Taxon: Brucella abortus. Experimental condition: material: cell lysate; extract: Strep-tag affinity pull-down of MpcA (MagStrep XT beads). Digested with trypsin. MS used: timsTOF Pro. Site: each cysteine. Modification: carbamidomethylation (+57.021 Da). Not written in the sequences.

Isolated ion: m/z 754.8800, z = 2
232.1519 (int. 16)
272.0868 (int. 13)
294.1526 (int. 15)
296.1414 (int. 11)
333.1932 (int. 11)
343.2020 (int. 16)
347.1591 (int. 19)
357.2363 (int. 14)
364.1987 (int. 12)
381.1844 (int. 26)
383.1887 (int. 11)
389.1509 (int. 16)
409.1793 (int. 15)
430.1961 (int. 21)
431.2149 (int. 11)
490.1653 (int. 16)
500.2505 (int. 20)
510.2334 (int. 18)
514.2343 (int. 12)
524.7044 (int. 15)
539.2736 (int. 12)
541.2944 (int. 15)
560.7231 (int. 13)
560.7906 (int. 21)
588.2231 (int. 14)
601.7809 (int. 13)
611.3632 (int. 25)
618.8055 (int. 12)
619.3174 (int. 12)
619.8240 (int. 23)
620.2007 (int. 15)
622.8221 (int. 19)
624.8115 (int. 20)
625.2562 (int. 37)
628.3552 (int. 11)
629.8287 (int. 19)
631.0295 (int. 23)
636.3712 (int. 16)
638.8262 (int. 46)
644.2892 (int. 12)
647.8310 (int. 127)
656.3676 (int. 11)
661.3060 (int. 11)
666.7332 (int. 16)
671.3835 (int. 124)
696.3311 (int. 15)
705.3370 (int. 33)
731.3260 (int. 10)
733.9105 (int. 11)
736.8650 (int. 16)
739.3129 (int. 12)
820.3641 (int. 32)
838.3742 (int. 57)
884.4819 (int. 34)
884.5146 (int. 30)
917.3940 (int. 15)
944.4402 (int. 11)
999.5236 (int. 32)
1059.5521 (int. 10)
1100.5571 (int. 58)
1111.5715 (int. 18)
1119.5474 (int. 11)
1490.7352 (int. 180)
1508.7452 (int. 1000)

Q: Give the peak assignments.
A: 333.1932 y3; 409.1793 b4; 430.1961 int TDNV; 510.2334 b5; 619.3174 y12^2; 625.2562 b6; 638.8262 y13-H2O^2; 647.8310 y13^2; 671.3835 y7; 696.3311 y14-H2O^2; 705.3370 y14^2; 739.3129 b7; 820.3641 b8-H2O; 838.3742 b8; 884.4819 y9; 917.3940 b9-H2O; 999.5236 y10; 1100.5571 y11; 1119.5474 b11; 1508.7452 p

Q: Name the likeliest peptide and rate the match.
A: VDGHTDNVPLAGTGR
Certainty: 99%

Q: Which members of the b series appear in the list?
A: b4, b5, b6, b7, b8 and b11.

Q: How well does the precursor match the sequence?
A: m/z (calc) = 754.8762; error = +5.0 ppm.

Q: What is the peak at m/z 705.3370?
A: mz=705.3370; ion=y14^2; description=the last 14 residues (DGHTDNVPLAGTGR), charge 2+